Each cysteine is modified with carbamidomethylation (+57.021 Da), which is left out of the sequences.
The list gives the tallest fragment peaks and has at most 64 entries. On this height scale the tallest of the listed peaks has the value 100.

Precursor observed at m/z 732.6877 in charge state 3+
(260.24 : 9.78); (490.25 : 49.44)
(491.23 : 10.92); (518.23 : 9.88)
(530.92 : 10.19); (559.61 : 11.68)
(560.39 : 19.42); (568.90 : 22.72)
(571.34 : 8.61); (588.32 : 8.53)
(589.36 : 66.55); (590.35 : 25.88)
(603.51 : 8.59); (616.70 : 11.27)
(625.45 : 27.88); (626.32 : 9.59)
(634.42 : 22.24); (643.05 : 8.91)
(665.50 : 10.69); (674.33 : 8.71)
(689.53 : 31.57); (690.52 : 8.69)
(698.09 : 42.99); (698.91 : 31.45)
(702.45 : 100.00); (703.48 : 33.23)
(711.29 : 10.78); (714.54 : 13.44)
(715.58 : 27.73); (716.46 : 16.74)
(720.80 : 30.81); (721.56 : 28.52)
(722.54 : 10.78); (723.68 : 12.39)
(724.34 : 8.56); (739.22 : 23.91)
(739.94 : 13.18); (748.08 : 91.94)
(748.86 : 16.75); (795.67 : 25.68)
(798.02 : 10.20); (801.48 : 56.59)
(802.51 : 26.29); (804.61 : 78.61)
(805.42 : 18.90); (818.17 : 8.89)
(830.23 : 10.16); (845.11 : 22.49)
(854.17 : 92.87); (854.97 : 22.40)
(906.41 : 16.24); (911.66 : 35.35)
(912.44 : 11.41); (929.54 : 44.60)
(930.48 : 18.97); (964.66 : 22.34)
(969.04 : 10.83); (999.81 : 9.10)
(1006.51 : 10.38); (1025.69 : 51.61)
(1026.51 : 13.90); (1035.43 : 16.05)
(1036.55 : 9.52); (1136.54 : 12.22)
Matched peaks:
- 260.24: y2
- 490.25: y4
- 589.36: y5
- 702.45: y6
- 801.48: y7
- 929.54: y8
- 530.92: y9++
- 906.41: b8
- 1035.43: b9
- 518.23: b9++
- 1136.54: b10
- 568.90: b10++
- 634.42: b11++
- 698.09: b12++
- 748.08: b13++
- 804.61: b14++
- 854.17: b15++
- 911.66: b16++
- 969.04: b17++
- 1025.69: b18++
- 571.34: y5-H2O
- 625.45: b11-H2O++
- 689.53: b12-H2O++
- 845.11: b15-H2O++
- 491.23: y4 M+1
- 590.35: y5 M+1
- 703.48: y6 M+1
- 802.51: y7 M+1
- 930.48: y8 M+1
- 1036.55: b9 M+1
Best match: DANYKENAETMQVLVDDLK [confident]
Error: -0.2 ppm
Bond coverage: 11 of 18
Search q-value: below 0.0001
Measured neutral mass: 2195.041 Da
Residues whose order the peaks leave open: D1-A8

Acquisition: Biological source: Magallana gigas. Protease used: trypsin. Fragment m/z values are accurate only to about 0.5.